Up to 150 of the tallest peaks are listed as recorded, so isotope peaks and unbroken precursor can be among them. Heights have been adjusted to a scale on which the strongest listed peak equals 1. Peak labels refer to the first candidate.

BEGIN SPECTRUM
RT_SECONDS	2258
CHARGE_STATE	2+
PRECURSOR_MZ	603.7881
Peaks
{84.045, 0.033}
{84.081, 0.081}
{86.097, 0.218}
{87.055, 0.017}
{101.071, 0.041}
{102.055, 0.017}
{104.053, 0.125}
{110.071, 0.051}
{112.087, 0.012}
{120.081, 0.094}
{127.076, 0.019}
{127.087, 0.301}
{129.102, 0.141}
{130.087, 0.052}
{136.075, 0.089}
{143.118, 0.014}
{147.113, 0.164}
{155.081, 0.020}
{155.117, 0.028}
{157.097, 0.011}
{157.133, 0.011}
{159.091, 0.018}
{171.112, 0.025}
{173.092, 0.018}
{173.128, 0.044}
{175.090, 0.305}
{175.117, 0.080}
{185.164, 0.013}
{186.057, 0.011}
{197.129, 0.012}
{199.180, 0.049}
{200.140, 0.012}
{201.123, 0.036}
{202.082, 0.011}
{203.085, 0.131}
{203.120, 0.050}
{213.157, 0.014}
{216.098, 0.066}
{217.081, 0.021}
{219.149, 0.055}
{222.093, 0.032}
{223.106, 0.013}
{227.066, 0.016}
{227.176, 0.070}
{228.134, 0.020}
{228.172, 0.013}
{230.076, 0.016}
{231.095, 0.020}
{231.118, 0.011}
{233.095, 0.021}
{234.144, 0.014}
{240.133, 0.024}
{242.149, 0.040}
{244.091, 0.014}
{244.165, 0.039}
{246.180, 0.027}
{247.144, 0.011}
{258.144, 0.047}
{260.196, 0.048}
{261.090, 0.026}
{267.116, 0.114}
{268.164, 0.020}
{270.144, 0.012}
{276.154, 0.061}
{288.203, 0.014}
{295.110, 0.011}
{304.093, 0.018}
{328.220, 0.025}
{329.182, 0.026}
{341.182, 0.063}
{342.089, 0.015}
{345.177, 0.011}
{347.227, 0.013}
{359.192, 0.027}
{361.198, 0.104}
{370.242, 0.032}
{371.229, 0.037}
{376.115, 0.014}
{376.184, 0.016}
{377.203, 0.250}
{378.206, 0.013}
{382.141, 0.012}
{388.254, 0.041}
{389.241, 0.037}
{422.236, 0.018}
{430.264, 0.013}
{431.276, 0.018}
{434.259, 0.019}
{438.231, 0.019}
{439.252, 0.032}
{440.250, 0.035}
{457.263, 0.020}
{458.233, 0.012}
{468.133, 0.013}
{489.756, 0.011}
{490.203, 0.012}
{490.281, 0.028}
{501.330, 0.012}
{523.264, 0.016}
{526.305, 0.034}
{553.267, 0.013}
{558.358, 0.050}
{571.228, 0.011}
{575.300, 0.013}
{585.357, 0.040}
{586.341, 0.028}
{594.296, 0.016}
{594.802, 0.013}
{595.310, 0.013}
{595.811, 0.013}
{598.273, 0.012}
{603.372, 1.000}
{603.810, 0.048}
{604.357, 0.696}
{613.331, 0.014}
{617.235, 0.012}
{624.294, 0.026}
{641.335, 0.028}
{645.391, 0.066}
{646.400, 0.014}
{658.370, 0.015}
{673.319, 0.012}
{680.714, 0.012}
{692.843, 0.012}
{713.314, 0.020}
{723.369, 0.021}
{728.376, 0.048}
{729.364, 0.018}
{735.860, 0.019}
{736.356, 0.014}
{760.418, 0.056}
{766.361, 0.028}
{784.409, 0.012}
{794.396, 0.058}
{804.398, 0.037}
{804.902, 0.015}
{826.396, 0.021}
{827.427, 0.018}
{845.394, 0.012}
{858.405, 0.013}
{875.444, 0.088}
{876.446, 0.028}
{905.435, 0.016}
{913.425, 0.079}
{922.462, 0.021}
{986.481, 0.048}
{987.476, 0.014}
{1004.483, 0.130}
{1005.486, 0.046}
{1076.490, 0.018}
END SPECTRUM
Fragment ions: 147.113 y1 +K, 260.196 y2 +L, 388.254 y3 +Q, 558.358 y5 +GI, 645.391 y6 +S, 760.418 y7 +D, 875.444 y8 +D, 1004.483 y9 +E, 203.085 b2 +AM, 129.102 y1-H2O, 130.087 y1-NH3, 370.242 y3-H2O, 371.229 y3-NH3, 986.481 y9-H2O, 175.090 a2, 240.133 SGI-H2O internal, 258.144 SGI internal, 376.115 MED internal, 84.045 imm. E-H2O, 84.081 imm. K-NH3, 86.097 imm. L/I, 101.071 imm. Q, 102.055 imm. E, 104.053 imm. M, 646.400 y6 M+1, 876.446 y8 M+1, 987.476 y9-H2O M+1, 1005.486 y9 M+1
Leading candidate: AMEDDSGIQLK (85%); or AMEDDSGLQLK (15%)
Leucine and isoleucine cannot be told apart here.
Modifications: none; Formula: C49H83N13O20S; Mass error: +1.5 ppm; Backbone bonds with an ion: 8 of 10; Measured neutral mass: 1205.562 Da; Residues whose order the peaks leave open: A1-M2, G7-I8

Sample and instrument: Sample source (organism): Maribacter sp. MAR_2009_72. Conditions of this sample: strain: MAR_2009_72 (DSM 29384); material: cells; medium: HaHa_100V with 0.3 g/L casamino acids; treatment: galactose; dose: 2 g/L; time: harvest at OD600 0.25. Proteins were digested with trypsin. MS/MS on Q Exactive HF, fragmentation by HCD.